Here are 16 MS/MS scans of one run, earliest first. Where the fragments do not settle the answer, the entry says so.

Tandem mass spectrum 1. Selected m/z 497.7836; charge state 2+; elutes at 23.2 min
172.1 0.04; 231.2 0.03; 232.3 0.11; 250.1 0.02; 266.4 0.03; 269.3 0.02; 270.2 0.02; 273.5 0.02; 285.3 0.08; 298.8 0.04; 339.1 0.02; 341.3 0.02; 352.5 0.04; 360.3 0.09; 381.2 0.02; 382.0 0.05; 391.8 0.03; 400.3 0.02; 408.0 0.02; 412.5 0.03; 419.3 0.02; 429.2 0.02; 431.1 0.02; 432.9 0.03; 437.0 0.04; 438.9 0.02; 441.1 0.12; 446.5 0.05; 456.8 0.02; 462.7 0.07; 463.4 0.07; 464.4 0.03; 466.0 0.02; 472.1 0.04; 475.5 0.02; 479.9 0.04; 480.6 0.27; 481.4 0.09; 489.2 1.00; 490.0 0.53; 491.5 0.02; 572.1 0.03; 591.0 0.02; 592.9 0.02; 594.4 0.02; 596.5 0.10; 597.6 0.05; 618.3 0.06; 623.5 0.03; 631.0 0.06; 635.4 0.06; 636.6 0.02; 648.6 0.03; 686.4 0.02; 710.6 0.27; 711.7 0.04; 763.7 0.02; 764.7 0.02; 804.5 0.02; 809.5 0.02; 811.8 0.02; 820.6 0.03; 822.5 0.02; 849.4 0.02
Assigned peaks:
ion	m/z
b2	172.1
y2	232.3
b3	285.3
y5²⁺	298.8
y3	360.3
y7²⁺	412.5
y8²⁺	441.1
precursor-H2O²⁺	489.2
y5	596.5
y5+i	597.6
b6	635.4
b6+i	636.6
y6	710.6
y6+i	711.7
b8	820.6
Sequence: NGLNVHKGR
Reliability: 0.85
Alternatives: none of these [0.15]
Elemental formula: C41H71N17O12 | From protein: Alanine dehydrogenase (ald, A0A8G2MR74) | Taxon: Rhizobium leguminosarum

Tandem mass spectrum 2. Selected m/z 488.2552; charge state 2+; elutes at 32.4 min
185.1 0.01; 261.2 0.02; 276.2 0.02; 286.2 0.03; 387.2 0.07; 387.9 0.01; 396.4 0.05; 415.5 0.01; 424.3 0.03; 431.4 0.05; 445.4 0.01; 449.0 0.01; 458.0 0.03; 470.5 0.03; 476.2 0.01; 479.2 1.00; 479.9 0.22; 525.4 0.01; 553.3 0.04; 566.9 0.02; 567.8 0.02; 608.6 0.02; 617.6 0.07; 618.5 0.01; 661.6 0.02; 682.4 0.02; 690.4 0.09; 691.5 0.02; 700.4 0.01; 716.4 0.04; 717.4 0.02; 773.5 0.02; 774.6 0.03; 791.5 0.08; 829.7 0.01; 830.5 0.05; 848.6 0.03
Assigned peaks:
ion	m/z
y2	276.2
b3	286.2
y7²⁺	396.4
precursor-H2O²⁺	479.2
y6	690.4
y6+i	691.5
y7	791.5
Sequence: LATPTTDEK
Reliability: 0.75
Alternatives: none of these [0.25]

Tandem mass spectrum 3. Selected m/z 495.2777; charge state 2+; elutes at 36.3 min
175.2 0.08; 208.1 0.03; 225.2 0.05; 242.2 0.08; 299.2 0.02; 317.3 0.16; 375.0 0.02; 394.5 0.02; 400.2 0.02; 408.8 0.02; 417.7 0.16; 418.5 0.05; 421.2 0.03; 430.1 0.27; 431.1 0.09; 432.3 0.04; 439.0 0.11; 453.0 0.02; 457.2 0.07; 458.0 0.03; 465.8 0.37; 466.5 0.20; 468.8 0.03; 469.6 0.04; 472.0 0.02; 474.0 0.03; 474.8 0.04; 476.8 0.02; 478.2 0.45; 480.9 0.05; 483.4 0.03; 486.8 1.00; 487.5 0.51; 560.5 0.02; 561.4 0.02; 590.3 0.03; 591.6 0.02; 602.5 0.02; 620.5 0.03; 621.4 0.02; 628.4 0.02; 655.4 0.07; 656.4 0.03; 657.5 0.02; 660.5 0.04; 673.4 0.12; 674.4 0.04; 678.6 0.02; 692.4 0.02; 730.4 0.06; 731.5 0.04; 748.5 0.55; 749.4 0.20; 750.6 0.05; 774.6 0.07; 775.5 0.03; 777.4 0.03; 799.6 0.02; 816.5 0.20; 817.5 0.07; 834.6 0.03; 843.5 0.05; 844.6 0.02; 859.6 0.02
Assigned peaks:
ion	m/z
b2-NH3	225.2
y3	317.3
y8²⁺	439.0
b6-H2O	655.4
b6	673.4
y7	748.5
y7+i	749.4
b8	843.5
b8+i	844.6
Sequence: IQGMKDGLK
Reliability: 0.98
Elemental formula: C42H76N12O13S

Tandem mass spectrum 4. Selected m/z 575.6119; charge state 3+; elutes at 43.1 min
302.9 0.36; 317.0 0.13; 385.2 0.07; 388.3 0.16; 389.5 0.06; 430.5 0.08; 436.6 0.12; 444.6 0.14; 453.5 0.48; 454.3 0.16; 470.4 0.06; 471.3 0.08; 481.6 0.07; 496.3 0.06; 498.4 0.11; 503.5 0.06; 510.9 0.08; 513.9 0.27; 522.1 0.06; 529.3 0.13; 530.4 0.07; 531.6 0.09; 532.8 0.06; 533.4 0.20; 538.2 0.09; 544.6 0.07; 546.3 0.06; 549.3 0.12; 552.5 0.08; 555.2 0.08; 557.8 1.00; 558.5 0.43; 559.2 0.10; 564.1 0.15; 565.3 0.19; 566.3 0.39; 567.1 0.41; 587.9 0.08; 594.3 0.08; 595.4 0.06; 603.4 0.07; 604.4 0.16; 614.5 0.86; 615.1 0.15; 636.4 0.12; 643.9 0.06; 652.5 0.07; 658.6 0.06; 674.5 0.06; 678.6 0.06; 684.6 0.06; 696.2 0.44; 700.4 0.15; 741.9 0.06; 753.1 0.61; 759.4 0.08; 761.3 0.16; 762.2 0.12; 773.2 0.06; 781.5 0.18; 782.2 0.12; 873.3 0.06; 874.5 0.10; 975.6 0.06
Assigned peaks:
ion	m/z
y8²⁺	436.6
y5 or y10²⁺	529.3
y11²⁺	557.8
b5-NH3	594.3
y12²⁺	614.5
y13²⁺	696.2
y14²⁺	753.1
b14²⁺	761.3
Sequence: YGNYIGGEGREPVEGK
Reliability: 0.90
Elemental formula: C75H113N21O26 | From protein: Aldehyde dehydrogenase (GUK36_32280, A0A6P0DR54) | Taxon: Rhizobium leguminosarum

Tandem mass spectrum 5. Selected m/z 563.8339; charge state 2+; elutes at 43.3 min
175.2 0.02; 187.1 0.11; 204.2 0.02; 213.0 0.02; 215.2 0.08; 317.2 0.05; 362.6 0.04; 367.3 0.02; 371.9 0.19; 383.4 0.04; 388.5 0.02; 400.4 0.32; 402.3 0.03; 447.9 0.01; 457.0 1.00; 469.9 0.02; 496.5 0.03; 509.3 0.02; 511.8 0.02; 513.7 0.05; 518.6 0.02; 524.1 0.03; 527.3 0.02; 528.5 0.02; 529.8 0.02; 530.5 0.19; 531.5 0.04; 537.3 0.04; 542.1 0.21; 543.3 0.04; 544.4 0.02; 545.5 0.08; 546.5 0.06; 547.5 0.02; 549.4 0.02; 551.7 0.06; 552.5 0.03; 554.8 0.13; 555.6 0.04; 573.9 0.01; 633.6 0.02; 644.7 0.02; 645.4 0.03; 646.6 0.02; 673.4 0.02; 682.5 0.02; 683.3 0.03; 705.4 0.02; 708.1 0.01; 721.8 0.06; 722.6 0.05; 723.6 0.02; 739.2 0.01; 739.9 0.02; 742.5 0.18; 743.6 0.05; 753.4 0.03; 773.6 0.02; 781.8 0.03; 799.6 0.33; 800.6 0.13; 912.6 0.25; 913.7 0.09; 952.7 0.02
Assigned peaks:
ion	m/z
y1	175.2
a2	187.1
b2	215.2
y6²⁺	371.9
y7²⁺	400.4
y3	402.3
y8²⁺	457.0
y4	530.5
y4+i	531.5
precursor-H2O²⁺	554.8
y5	645.4
y5+i	646.6
y6	742.5
y6+i	743.6
y7	799.6
y7+i	800.6
y8	912.6
y8+i	913.7
b9	952.7
Sequence: TILGPDKNIR
Reliability: 0.98
Elemental formula: C49H87N15O15 | From protein: mitochondrial processing peptidase (PHAVU_008G133900g, V7B763) | Taxon: Phaseolus vulgaris

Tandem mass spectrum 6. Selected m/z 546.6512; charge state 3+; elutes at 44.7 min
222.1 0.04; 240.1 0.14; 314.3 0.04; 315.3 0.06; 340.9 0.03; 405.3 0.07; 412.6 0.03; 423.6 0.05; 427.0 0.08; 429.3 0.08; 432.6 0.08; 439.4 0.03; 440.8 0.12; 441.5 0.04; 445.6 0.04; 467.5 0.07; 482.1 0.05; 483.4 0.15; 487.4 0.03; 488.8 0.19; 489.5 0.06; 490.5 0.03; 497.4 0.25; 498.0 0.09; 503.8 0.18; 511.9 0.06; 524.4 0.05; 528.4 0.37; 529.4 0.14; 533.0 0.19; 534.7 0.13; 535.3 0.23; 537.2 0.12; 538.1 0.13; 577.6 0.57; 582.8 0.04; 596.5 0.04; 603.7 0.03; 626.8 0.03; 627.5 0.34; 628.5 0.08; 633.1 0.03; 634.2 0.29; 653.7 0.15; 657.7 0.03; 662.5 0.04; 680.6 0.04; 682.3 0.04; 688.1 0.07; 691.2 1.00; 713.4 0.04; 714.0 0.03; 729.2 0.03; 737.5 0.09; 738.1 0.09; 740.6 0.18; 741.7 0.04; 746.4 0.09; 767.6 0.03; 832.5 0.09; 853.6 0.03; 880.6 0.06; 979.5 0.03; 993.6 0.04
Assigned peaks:
ion	m/z
b2-H2O	240.1
y3	315.3
y4	429.3
b8-H2O²⁺	440.8
b9-H2O²⁺	497.4
y14³⁺	503.8
b5-H2O	524.4
y5	528.4
y5+i	529.4
y11²⁺	577.6
y6	627.5
y6+i	628.5
y12²⁺	634.2
b12-H2O²⁺	653.7
b12²⁺	662.5
y13²⁺	691.2
b14-H2O²⁺	737.5
y7	740.6
y7+i	741.7
Sequence: EKNLGREALVVNPAK
Reliability: 0.98
Elemental formula: C71H124N22O22 | From protein: Nitrogenase molybdenum-iron protein beta chain (GGE66_006885, A0A7W9ZZT6) | Taxon: Rhizobium leguminosarum

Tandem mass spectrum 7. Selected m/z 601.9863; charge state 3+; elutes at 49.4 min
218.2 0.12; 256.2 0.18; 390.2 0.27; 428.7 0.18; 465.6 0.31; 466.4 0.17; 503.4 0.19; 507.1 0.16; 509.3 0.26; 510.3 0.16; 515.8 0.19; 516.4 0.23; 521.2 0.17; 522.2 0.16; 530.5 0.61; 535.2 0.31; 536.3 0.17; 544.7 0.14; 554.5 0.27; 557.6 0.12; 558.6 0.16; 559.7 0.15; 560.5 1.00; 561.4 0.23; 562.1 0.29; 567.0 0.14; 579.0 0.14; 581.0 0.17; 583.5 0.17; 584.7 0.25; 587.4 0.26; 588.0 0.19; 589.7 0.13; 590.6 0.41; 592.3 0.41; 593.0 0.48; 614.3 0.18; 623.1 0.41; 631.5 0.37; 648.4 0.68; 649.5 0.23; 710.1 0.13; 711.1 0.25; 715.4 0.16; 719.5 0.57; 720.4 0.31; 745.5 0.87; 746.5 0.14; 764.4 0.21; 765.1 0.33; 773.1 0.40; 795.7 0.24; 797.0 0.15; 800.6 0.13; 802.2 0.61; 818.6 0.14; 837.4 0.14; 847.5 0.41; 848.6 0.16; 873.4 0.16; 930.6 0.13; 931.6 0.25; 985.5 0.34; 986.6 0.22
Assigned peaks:
ion	m/z
y3	390.2
y4	503.4
b9²⁺	530.5
y5	560.5
y5+i	561.4
b10²⁺	587.4
b11²⁺	623.1
y6	631.5
y7	745.5
y7+i	746.5
b14²⁺	765.1
y14²⁺	773.1
b7	818.6
b8	931.6
Sequence: MKDKDSLLQNAGINTR
Reliability: 0.99
Elemental formula: C74H130N24O26S

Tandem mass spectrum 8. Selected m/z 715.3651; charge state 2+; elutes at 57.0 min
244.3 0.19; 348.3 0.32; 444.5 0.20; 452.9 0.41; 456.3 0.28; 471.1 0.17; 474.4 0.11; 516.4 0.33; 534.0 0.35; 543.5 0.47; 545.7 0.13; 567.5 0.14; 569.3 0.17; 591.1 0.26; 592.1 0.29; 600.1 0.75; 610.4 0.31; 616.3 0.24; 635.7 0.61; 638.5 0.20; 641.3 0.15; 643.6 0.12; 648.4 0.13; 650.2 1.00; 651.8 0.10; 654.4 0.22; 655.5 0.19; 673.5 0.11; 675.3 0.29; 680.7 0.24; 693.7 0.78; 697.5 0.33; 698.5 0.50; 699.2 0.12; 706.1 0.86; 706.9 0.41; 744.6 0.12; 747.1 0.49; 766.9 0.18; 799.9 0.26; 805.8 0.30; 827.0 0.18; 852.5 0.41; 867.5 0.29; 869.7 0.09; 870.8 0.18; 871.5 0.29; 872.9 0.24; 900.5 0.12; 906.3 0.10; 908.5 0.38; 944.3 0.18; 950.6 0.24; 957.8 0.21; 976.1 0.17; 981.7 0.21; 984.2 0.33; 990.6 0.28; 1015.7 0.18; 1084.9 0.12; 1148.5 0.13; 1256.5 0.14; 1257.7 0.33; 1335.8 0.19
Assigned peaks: -
Sequence: not identified

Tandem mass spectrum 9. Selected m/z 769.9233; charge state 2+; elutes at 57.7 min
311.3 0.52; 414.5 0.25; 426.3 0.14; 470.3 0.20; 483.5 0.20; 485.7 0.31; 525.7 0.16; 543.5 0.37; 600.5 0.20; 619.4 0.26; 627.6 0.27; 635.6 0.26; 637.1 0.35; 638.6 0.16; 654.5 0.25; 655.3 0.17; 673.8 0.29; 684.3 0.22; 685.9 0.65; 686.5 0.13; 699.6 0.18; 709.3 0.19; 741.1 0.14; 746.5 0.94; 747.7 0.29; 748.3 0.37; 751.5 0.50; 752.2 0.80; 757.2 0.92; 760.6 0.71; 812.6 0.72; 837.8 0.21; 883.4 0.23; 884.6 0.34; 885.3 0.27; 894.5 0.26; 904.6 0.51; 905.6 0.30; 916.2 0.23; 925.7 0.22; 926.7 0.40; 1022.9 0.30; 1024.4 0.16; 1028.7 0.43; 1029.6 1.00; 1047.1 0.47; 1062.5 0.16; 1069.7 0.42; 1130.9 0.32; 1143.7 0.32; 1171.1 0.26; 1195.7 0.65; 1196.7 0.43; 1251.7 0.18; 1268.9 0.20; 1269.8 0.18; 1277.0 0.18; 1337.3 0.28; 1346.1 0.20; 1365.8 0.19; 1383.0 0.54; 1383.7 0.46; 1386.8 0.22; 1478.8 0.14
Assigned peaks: -
Sequence: no confident match

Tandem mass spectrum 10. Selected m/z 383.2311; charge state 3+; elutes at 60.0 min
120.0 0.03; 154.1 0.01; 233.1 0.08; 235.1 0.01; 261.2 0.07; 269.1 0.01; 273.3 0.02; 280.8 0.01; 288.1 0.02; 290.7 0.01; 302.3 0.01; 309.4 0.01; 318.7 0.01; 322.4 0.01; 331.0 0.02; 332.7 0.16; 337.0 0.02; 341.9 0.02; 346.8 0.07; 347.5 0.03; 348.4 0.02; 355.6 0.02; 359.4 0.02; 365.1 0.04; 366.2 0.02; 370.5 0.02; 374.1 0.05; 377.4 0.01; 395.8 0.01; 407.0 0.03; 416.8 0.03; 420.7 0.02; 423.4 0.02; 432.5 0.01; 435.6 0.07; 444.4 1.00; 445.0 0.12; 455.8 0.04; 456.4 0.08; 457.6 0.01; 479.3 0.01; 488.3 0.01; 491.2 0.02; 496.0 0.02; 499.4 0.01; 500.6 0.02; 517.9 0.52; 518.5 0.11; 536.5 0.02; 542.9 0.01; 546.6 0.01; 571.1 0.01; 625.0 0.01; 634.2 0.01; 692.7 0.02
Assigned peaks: -
Sequence: unidentified

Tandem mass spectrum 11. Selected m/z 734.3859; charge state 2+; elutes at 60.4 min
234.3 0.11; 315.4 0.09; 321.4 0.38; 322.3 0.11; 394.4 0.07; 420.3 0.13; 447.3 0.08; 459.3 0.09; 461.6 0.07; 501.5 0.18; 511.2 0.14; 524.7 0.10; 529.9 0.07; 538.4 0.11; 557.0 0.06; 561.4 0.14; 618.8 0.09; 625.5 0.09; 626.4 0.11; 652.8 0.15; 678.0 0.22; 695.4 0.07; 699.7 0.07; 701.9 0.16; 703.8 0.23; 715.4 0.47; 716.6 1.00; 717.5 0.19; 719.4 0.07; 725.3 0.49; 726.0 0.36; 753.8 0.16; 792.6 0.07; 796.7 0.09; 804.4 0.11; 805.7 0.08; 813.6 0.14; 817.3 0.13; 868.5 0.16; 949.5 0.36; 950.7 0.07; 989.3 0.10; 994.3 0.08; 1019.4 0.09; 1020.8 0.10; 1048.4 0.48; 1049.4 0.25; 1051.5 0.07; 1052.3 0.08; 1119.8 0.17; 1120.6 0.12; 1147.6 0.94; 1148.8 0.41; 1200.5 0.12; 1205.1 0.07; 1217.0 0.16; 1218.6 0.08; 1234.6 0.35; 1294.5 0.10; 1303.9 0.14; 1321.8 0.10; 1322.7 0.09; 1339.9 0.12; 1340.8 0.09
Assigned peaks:
ion	m/z
y2	234.3
y3	321.4
y4	420.3
y12²⁺	678.0
b6	715.4
precursor-H2O²⁺	725.3
y8	868.5
b8	949.5
b8+i	950.7
b9	1048.4
b9+i	1049.4
b10	1147.6
b10+i	1148.8
b11	1234.6
b12-H2O	1303.9
b12	1321.8
b12+i	1322.7
Sequence: LGWSRDSFVVSSK
Reliability: 0.95
Elemental formula: C66H102N18O20

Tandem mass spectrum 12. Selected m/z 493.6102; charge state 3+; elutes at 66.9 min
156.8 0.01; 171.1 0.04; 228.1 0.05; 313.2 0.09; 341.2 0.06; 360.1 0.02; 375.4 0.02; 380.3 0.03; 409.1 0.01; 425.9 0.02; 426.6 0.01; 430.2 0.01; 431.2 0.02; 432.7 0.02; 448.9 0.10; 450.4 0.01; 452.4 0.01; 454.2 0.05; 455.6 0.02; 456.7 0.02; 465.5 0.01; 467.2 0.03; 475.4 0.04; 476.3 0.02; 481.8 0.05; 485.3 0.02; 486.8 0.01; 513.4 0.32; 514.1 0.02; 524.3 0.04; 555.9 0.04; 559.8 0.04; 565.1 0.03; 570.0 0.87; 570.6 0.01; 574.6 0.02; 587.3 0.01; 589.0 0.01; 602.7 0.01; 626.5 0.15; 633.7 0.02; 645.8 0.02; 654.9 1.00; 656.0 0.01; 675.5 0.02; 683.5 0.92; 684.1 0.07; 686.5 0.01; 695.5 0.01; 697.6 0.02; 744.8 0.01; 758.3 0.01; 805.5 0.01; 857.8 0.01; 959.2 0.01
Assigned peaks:
ion	m/z
b2	171.1
a4	313.2
b4	341.2
y6²⁺	375.4
y9³⁺	380.3
y7²⁺	448.9
b5	454.2
y8²⁺	513.4
b10-H2O²⁺	559.8
y9²⁺	570.0
y10²⁺	626.5
y11²⁺	654.9
y12²⁺	683.5
Sequence: LGGLIEFYRSPAR
Reliability: 0.98
Elemental formula: C68H107N19O18

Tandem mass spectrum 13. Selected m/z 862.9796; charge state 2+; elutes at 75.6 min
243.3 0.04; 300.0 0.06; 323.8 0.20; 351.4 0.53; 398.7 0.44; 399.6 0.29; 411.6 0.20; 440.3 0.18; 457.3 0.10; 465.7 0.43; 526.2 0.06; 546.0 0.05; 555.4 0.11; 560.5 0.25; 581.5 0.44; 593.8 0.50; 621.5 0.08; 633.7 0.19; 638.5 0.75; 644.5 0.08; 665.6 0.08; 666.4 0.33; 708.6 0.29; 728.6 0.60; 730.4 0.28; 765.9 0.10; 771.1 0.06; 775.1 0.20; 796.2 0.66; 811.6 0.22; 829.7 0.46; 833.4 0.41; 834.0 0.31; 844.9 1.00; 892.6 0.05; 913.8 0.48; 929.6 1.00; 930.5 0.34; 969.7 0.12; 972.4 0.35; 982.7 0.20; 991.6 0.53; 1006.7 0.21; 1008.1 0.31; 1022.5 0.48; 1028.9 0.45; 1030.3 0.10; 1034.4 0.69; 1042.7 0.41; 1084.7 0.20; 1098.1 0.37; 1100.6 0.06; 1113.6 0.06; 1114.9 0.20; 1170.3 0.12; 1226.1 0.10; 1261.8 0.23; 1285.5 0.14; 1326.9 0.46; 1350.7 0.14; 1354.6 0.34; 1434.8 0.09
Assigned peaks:
ion	m/z
b6	555.4
y5	581.5
y6-NH3	621.5
y13-H2O²⁺	633.7
y6	638.5
y16²⁺	771.1
y9	929.6
y9+i	930.5
y10	1042.7
y11	1113.6
Sequence: AIEGALGALGFSGVGHIR
Reliability: 0.85
Alternatives: none of these [0.15]
Elemental formula: C77H125N23O22 | From protein: Phosphoribosylformylglycinamidine synthase subunit PurS (purS, A0ABF7QMG9) | Taxon: Rhizobium leguminosarum

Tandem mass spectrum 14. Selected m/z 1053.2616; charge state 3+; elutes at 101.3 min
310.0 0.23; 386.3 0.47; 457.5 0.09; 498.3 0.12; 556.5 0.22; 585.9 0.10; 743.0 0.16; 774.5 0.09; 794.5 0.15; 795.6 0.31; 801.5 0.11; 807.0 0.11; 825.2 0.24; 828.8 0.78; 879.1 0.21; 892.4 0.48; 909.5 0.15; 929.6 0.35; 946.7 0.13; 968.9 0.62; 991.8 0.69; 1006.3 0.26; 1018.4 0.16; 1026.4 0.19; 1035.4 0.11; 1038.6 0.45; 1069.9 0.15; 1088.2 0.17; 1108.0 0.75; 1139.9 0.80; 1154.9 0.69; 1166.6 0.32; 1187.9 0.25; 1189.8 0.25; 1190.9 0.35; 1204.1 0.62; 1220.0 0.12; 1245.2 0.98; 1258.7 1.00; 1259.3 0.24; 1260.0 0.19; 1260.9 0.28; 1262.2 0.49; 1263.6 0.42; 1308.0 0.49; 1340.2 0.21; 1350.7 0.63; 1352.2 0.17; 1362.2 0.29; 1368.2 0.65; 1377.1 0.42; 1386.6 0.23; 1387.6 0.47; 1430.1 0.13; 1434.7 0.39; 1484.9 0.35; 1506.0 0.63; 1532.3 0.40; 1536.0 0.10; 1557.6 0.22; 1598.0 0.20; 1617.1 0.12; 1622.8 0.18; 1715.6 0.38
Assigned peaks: -
Sequence: not identified

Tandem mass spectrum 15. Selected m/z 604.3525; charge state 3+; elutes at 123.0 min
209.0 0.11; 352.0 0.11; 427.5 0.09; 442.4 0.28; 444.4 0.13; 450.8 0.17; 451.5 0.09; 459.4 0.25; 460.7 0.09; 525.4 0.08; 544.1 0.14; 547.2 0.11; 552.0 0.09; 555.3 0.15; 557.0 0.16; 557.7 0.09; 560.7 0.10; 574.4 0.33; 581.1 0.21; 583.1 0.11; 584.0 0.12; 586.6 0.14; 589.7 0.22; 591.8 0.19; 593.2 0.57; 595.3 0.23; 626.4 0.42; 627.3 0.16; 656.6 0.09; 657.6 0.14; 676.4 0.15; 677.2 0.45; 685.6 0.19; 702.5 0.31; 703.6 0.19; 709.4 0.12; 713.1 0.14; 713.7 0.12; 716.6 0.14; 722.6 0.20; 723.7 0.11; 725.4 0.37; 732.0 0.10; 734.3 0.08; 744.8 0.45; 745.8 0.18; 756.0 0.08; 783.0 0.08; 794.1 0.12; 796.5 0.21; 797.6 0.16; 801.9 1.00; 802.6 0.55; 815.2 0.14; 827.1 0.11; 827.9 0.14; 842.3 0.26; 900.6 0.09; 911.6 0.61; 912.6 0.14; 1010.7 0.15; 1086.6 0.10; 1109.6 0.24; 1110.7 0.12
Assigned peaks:
ion	m/z
y6²⁺	352.0
y8²⁺	450.8
y4	459.4
y10²⁺	544.1
b5 or b11²⁺	555.3
y5	574.4
y11²⁺	593.2
b6	626.4
b6+i	627.3
b13²⁺	677.2
y13²⁺	685.6
y6	702.5
b7	725.4
b8	796.5
y8	900.6
b9	911.6
b9+i	912.6
b10	1010.7
y10	1086.6
b11	1109.6
b11+i	1110.7
Sequence: RGIDLAVADVVKDLQAK
Reliability: 0.99
Elemental formula: C79H139N23O25

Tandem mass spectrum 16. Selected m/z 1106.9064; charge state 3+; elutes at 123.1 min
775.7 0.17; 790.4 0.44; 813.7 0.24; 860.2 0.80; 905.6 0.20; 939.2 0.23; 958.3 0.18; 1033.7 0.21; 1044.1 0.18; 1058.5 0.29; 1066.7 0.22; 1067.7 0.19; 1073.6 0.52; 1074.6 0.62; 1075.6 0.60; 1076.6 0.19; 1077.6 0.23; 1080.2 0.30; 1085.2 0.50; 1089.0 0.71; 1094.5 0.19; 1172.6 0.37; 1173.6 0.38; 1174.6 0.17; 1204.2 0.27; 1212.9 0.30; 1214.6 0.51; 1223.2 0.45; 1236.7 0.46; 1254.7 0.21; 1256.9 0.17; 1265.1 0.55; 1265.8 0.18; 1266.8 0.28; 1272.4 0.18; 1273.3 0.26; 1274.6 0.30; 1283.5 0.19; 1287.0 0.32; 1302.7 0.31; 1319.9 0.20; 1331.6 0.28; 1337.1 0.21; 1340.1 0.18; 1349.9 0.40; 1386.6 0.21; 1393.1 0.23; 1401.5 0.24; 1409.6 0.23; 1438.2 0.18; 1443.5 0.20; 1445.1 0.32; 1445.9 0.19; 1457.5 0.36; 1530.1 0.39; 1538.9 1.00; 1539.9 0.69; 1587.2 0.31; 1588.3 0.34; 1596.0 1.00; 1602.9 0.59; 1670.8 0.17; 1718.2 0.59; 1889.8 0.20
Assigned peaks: -
Sequence: no reliable match

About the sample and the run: Bacteroid proteomes of near isogenic Rhizobium leguminosarum strains were compared between pea nodules (bv. viciae A34) and common bean nodules (bv. phaseoli 4292). Absolute protein abundance was measured with a Hi3 spike-in standard, using three biological replicates each run three times. The sample: material: root nodule bacteroids. Peptides were generated by digestion with trypsin. Data were collected with CID fragmentation on LTQ Orbitrap. Fragment masses are of low resolution, good to about 0.5 m/z.